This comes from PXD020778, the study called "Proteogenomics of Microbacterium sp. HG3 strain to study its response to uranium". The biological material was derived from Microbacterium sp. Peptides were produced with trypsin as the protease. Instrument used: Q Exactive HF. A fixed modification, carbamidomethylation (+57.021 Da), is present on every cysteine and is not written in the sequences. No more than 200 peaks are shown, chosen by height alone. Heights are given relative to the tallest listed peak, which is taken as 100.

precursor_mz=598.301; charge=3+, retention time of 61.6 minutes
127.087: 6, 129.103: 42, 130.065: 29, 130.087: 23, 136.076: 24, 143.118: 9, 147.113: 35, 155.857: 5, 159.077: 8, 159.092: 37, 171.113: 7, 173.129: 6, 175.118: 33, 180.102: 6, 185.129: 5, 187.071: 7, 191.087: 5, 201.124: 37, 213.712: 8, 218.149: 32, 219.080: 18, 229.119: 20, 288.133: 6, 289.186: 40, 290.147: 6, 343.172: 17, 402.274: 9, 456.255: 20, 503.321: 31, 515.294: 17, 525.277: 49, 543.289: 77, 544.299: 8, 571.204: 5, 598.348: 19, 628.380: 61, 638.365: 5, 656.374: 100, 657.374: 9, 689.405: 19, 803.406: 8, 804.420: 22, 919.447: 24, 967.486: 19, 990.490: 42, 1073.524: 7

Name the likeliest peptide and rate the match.
RGELSIM(+15.99)ADDWTIAAK
Conf.: 99%

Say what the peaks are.
147.113 = y1; 218.149 = y2; 289.186 = y3; 402.274 = y4; 503.321 = y5; 689.405 = y6; 804.420 = y7; 919.447 = y8; 990.490 = y9; 343.172 = b3; 456.255 = b4; 543.289 = b5; 656.374 = b6; 803.406 = b7; 129.103 = y1-18; 130.087 = y1-17; 201.124 = y2-17; 1073.524 = y10-64; 525.277 = b5-18; 638.365 = b6-18; 515.294 = a5; 628.380 = a6; 159.077 = GE-28 internal; 185.129 = IA internal; 187.071 = GE internal; 219.080 = M(+15.99)A internal; 288.133 = WT internal; 159.092 = Imm-W; 657.374 = b6 M+1

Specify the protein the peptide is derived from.
Lysine--tRNA ligase (lysS, A0ACD4B866, Microbacterium maritypicum), residues 143 to 158.

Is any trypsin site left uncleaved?
The count is 1, after R1.